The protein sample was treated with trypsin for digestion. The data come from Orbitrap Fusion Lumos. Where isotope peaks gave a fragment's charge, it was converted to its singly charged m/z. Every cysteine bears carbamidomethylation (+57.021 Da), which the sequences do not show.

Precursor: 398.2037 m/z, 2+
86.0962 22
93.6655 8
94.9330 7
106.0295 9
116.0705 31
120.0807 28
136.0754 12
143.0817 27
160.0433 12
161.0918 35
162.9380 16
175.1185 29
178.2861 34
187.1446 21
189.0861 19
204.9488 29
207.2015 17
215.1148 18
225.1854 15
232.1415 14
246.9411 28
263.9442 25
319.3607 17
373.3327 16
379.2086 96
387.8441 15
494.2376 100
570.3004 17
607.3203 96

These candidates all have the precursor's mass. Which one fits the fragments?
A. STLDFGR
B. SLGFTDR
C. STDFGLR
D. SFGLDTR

A; STLDFGR. The matched b and y ions number 6 for A, 1 for B, 3 for C and 1 for D.

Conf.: good, 95%
Annotation: 86.0962 is immonium L/I, 120.0807 is immonium F, 161.0918 is a2, 175.1185 is y1, 189.0861 is b2, 215.1148 is y2-NH3, 232.1415 is y2, 379.2086 is y3, 494.2376 is y4, 607.3203 is y5